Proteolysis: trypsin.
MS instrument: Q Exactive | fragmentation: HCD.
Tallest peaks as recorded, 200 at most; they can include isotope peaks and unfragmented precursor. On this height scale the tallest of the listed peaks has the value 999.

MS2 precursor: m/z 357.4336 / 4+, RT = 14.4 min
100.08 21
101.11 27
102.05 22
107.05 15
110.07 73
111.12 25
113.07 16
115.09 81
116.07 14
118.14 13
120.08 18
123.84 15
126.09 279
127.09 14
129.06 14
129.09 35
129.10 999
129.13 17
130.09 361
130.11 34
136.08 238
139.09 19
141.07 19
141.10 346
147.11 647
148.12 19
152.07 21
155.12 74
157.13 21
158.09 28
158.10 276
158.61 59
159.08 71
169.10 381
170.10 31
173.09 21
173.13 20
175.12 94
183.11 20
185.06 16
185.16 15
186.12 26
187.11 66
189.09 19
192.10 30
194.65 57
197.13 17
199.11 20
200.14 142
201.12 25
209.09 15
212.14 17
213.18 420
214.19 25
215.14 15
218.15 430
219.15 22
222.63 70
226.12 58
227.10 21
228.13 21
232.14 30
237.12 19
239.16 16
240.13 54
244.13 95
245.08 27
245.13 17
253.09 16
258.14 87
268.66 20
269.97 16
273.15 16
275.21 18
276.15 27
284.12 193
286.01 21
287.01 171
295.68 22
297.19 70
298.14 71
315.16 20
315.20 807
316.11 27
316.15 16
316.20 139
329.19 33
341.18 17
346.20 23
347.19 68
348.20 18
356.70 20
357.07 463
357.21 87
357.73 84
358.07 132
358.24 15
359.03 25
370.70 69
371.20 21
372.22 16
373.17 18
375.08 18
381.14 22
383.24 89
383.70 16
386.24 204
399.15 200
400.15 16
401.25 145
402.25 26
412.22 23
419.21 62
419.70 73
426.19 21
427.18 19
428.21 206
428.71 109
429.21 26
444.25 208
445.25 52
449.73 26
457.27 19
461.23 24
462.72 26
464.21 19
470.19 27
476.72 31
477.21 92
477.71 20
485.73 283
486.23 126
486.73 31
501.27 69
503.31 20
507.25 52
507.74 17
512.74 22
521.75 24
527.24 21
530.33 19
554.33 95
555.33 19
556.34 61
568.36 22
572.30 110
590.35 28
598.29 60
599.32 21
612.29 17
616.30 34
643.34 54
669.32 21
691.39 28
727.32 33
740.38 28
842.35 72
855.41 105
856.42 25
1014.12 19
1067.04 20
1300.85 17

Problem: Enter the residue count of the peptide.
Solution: The peptide has 14 residues.

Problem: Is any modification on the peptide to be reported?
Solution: No modification to report.

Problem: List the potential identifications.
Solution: KDEAKPADDAAPAK
Conf.: high, 98%
Close rivals: none in contention

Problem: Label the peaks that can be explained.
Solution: 101.11 is a1, 102.05 is imm. E, 129.10 is y1-H2O, 130.09 is y1-NH3, 130.11 is y1-H2O+i, 147.11 is y1, 148.12 is y1+i, 158.10 is y3^2, 158.61 is y3^2+i, 200.14 is y2-H2O, 201.12 is y2-NH3, 218.15 is y2, 219.15 is y2+i, 226.12 is b2-H2O, 227.10 is b2-NH3, 240.13 is AAP internal, 244.13 is b2, 245.13 is b2+i, 284.12 is PAD internal, 297.19 is y3-H2O, 315.20 is y3, 316.11 is DEA internal, 316.20 is y3+i, 370.70 is b7^2, 371.20 is b7^2+i, 373.17 is b3, 386.24 is y4, 399.15 is PADD internal, 400.15 is PADD internal+i, 412.22 is KPAD internal, 419.21 is b8-H2O^2, 426.19 is b4-H2O, 427.18 is b4-NH3, 428.21 is b8^2, 428.71 is b8^2+i, 429.21 is b8^2+2i, 457.27 is y5, 470.19 is PADDA internal, 476.72 is b9-H2O^2, 477.21 is b9-NH3^2, 477.71 is b9-NH3^2+i, 485.73 is b9^2, 486.23 is b9^2+i, 486.73 is b9^2+2i, 572.30 is b5, 669.32 is y7-H2O, 740.38 is b7, 855.41 is b8

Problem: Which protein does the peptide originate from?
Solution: Elongation factor 1-gamma 2 (TEF4, P36008), residues 236 to 249.

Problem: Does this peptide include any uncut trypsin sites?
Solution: n = 1; after K1.

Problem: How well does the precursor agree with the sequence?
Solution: The computed m/z is 357.4348; the error is therefore -3.3 ppm.